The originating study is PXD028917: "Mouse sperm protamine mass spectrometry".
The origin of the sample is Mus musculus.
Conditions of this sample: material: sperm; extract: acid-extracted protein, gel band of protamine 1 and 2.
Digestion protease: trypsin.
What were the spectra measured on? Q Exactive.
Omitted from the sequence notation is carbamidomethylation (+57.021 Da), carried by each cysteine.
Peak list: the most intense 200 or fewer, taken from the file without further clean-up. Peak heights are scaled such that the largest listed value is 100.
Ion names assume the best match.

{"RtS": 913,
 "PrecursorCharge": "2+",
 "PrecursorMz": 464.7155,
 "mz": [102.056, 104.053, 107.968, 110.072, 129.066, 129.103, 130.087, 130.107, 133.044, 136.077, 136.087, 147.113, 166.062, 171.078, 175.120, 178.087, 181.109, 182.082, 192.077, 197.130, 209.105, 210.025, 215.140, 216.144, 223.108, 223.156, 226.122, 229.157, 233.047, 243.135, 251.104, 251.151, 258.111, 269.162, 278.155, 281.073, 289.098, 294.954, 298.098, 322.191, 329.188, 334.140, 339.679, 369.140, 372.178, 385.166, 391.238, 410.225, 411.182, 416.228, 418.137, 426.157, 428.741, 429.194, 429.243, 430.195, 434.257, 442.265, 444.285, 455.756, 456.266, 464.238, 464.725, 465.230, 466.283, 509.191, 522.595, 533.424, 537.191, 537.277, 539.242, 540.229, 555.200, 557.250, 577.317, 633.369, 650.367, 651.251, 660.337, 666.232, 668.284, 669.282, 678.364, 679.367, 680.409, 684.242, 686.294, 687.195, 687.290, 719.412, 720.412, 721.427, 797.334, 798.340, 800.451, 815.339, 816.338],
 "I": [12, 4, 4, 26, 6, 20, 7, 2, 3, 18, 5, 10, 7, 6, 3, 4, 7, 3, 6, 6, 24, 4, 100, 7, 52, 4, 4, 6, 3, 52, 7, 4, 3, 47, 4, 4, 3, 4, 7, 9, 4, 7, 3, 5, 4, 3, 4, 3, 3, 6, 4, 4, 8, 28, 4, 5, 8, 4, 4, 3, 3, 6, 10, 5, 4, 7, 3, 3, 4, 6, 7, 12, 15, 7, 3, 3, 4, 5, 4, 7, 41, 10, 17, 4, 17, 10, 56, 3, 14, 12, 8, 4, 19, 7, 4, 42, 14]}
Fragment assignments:
y_2 +HI 269.162
y_3 +C 429.194
y_4 +Q 557.250
y_5 +E 686.294
y_6 +E 815.339
b_2 +LE 243.135
b_3 +E 372.178
b_6 +QCH 797.334
y_2-H2O 251.151
y_3-H2O 411.182
y_4-H2O 539.242
y_4-NH3 540.229
y_5-H2O 668.284
a_2 215.140
int(EQ) 258.111
int(QC) 289.098
int(CH) 298.098
int(QCH) 426.157
int(EQCH) 555.200
immonium E 102.056
immonium H 110.072
immonium C(cam) 133.044
a_2 iso1 216.144
y_3 iso1 430.195
y_5-H2O iso1 669.282
b_6 iso1 798.340
y_6 iso1 816.338
Proposed sequence: LEEQCHI 99%
Molecular formula: C38H61N11O14S
Precursor mass error: +4.8 ppm
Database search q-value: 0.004
Protein match: Beta-lactoglobulin (LGB, P02754)
Position in protein: 172-178
Taxon: Bos taurus
Neutral mass: 927.416 Da